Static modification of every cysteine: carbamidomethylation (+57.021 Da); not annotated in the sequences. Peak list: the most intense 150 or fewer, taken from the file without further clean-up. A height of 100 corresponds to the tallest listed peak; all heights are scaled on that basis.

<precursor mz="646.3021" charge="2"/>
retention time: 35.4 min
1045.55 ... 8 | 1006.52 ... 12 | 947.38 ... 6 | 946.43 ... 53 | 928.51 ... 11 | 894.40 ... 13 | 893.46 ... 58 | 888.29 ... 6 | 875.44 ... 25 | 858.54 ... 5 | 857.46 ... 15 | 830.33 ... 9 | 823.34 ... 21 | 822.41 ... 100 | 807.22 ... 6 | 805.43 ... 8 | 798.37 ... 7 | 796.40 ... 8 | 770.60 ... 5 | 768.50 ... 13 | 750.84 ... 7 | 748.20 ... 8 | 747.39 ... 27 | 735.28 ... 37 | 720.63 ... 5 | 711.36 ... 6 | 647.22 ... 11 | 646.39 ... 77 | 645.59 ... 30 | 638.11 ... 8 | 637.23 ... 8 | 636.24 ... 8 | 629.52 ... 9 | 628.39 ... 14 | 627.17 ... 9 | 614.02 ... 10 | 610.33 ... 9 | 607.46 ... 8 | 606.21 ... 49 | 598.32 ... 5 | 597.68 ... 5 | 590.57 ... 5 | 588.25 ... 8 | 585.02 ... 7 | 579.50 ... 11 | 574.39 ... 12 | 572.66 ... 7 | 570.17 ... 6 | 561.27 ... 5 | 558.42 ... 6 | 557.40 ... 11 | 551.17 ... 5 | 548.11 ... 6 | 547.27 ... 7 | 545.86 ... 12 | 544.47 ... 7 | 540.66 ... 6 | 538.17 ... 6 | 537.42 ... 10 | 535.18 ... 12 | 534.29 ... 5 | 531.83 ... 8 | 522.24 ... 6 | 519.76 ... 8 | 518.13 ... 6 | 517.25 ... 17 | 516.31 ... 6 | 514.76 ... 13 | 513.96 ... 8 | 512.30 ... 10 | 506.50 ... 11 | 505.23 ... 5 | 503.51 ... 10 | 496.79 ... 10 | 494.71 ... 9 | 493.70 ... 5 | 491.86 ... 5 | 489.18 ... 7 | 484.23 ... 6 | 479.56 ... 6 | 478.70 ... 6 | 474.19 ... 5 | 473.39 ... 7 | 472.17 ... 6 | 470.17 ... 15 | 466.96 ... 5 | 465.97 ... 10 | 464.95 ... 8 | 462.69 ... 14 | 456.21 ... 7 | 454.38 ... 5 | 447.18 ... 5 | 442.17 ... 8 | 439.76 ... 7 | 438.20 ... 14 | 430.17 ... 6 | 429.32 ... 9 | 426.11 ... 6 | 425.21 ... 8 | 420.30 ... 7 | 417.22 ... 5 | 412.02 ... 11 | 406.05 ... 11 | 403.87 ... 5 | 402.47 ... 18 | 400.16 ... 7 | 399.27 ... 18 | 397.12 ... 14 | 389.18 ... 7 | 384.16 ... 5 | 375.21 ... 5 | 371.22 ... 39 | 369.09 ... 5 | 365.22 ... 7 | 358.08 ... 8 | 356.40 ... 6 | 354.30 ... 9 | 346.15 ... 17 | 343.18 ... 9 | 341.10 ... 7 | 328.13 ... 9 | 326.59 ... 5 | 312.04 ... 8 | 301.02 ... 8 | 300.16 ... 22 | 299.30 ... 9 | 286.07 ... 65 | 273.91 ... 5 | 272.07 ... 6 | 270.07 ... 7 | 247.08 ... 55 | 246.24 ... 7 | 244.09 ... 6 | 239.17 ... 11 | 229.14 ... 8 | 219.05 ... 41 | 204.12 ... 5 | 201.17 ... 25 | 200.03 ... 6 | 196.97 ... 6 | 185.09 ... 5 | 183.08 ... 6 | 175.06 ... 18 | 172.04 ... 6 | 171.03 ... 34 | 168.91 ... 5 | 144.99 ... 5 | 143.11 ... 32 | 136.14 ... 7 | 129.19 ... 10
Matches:
1) VADLASEAECAR (very strong, 99%)
Elemental formula: C51H86N16O21S | Precursor mass error: +1.7 ppm | Matched intensity: 30% | From protein: FemAB family PEP-CTERM system-associated protein (N4G62_10960, A0ABU5LRL8) | Location: 10-21 | Neutral mass: 1290.590 Da | Residues whose order the peaks leave open: V1-A2
Assigned peaks:
- 143.11: a2
- 171.03: b2
- 175.06: y1
- 246.24: y2
- 286.07: b3
- 371.22: a4
- 399.27: b4
- 400.16: b4 isotope
- 406.05: y3
- 442.17: a5
- 470.17: b5
- 535.18: y4
- 606.21: y5
- 735.28: y6
- 822.41: y7
- 823.34: y7 isotope
- 893.46: y8
- 894.40: y8 isotope
- 1006.52: y9

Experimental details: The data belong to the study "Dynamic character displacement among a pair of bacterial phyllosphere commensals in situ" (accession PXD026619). The study covers Rhizobium sp. Leaf68 and Sphingomonas sp. Leaf257. Peptides were produced with trypsin as the protease. The measurements used Orbitrap Fusion as the mass spectrometer and HCD for fragmentation. Fragment m/z values are accurate only to about 0.5.